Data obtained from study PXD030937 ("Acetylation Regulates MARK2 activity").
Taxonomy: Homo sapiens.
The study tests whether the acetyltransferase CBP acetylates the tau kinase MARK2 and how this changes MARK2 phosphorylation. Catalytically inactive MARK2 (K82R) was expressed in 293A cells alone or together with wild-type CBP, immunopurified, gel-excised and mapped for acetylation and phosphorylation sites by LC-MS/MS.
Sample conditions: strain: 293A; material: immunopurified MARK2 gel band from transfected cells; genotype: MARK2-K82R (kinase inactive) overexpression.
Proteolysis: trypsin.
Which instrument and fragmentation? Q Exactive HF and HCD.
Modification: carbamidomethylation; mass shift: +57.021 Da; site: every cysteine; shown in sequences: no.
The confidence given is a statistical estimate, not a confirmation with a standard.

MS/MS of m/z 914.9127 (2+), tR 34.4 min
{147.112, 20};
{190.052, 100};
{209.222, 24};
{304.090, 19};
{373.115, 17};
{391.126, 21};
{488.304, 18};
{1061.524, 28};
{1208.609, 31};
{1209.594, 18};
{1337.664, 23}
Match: [+42.0106]-M[+15.9949]NSTEFTEDVEEVLK
Reliability: 99%
Next best: nothing close
PTMs: acetylation on the N-terminus and oxidation on M1 | Share of listed intensity explained: 80% | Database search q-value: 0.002 | Order not fixed by the main ion series: T4-E5, T7-E11, E12-L14
Matched peaks: 147.11 y1 | 190.05 b1 | 304.09 b2 | 373.12 b3-H2O | 391.13 b3 | 488.30 y4 | 1061.52 y9 | 1208.61 y10